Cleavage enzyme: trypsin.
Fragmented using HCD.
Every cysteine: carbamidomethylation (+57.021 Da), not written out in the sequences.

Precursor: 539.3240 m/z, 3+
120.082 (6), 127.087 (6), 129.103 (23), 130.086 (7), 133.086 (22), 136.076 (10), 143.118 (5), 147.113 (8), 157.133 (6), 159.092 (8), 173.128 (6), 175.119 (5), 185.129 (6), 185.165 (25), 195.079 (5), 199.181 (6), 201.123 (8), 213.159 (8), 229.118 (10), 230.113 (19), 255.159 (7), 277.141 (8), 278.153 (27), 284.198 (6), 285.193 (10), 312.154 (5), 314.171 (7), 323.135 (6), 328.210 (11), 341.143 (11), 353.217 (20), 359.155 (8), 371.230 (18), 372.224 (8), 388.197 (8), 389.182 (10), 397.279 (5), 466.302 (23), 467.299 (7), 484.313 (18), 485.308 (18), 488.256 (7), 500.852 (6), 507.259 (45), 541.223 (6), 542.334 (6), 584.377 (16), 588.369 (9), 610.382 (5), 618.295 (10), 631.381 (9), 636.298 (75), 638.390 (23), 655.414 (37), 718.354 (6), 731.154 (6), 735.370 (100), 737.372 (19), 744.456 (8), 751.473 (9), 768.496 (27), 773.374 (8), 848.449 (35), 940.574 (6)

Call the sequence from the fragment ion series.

At charge 3+, a precursor m/z of 539.3240 gives a neutral mass of 1614.950 Da.

The y-ion series, read from the C-terminus, with a start of 19.018 (water plus a proton):
y1 147.113: +128.095 = K
y2 278.153: +131.040 = M
y4 507.259: +229.106 = tentatively Q + T, order unknown
y5 636.298: +129.039 = E
y6 735.370: +99.072 = V
y7 848.449: +113.079 = L/I
What remains between the final y ion and the whole peptide (MH+)? 767.51 = a gap, not read here

Stepping through the b ions from the N-terminus, beginning from a proton (1.007):
b2 285.193: +284.186 = tentatively K + R, order unknown
b3 372.224: +87.031 = S
b4 485.308: +113.084 = L/I
b5 584.377: +99.069 = V
b6 655.414: +71.037 = A
b7 768.496: +113.082 = L/I

So far the sequence reads [gap 284.186]SLVALLVE[gap 229.106]MK, with masses in place of the unread parts. Any L could be I.

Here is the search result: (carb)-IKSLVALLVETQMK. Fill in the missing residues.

(carb)-IK weighs 284.185, for the gap of 284.186.
TQ weighs 229.106, for the gap of 229.106.
Its calculated mass is 1614.938 Da, and the precursor gives 1614.950.

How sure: probable
Peak assignments: 147.11 (y1 +K), 278.15 (y2 +M), 507.26 (y4 +TQ), 636.30 (y5 +E), 735.37 (y6 +V), 848.45 (y7 +L), 285.19 (b2 +(carb)-IK), 372.22 (b3 +S), 485.31 (b4 +L), 584.38 (b5 +V), 655.41 (b6 +A), 328.21 (b6++), 768.50 (b7 +L), 130.09 (y1-NH3), 389.18 (y3-NH3), 618.30 (y5-H2O), 467.30 (b4-H2O), 638.39 (b6-NH3), 751.47 (b7-NH3), 129.10 (a1), 157.13 (int AL-CO), 173.13 (int SL-CO), 185.13 (int AL), 185.17 (int LV-CO), 201.12 (int SL), 213.16 (int LV), 229.12 (int VE), 230.11 (int TQ), 284.20 (int LVA), 341.14 (int ETQ-H2O), 359.16 (int ETQ), 371.23 (int SLVA), 397.28 (int LVAL)